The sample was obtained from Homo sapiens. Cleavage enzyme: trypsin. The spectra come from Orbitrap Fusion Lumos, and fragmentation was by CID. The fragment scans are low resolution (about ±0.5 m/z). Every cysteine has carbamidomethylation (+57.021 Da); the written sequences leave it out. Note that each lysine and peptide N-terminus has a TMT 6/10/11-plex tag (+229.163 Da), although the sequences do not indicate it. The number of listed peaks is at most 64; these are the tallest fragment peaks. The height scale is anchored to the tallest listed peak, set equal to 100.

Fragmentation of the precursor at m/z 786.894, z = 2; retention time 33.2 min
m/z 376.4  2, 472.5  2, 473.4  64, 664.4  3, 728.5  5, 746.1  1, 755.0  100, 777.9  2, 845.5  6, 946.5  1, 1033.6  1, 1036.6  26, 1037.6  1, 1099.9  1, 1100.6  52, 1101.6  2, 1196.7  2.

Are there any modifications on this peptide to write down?
Yes, the peptide is modified: oxidation on M1.

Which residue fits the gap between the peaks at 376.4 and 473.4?
Measured gap 97.0 versus residue mass 97.1: a match to proline (P).

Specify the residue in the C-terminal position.
Lysine, i.e. K.

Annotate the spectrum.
[(376.4, "y1 +K"), (473.4, "y2 +P"), (845.5, "y5 +PCD"), (728.5, "b4"), (1100.6, "b7 +PCD"), (1101.6, "b7 M+1")]

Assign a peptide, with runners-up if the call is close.
1) M(+15.99)YSTPCDPK (0.99)

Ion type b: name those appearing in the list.
b4 and b7.

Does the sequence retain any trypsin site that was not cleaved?
Count: 0.